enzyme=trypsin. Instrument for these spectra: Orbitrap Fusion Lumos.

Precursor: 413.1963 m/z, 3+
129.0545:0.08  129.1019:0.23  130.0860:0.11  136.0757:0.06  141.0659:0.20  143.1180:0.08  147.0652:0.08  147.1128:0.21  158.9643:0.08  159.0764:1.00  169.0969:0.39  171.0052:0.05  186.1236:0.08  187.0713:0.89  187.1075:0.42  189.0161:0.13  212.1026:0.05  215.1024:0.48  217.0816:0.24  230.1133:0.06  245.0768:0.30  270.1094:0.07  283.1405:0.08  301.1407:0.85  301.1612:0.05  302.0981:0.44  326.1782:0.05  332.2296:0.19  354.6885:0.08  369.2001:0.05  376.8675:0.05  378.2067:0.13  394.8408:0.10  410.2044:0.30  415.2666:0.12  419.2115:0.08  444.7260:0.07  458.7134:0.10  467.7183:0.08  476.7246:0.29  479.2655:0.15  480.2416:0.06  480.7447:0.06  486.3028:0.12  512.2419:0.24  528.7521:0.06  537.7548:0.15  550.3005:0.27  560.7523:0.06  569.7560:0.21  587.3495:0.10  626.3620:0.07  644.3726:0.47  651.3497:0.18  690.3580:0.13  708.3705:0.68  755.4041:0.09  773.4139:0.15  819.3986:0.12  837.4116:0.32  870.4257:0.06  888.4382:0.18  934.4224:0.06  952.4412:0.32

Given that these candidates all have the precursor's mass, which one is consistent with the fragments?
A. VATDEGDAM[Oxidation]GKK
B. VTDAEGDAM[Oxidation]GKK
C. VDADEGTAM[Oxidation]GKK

Answer: C
b and y ions matched to peaks: 5 for A, 5 for B and 15 for C.

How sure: confident, 99%
Identified fragments: 129.1019 [y1-H2O+], 130.0860 [y1-NH3+], 147.1128 [y1+], 187.1075 [a2+], 212.1026 [GTA-H2O internal], 215.1024 [b2+], 230.1133 [GTA internal], 302.0981 [DAD internal], 326.1782 [y6++], 332.2296 [y3+], 354.6885 [y7++], 410.2044 [y8-H2O++], 415.2666 [y4-CH4SO+], 419.2115 [y8++], 444.7260 [y9-CH4SO++], 467.7183 [y9-H2O++], 476.7246 [y9++], 479.2655 [y4+], 480.2416 [y10-CH4SO++], 480.7447 [y10-CH4SO++ iso1], 486.3028 [y5-CH4SO+], 512.2419 [y10++], 537.7548 [y11-CH4SO++], 550.3005 [y5+], 560.7523 [y11-H2O++], 569.7560 [y11++], 587.3495 [y6-CH4SO+], 644.3726 [y7-CH4SO+], 651.3497 [y6+], 690.3580 [y7-H2O+], 708.3705 [y7+], 773.4139 [y8-CH4SO+], 819.3986 [y8-H2O+], 837.4116 [y8+], 888.4382 [y9-CH4SO+], 934.4224 [y9-H2O+], 952.4412 [y9+]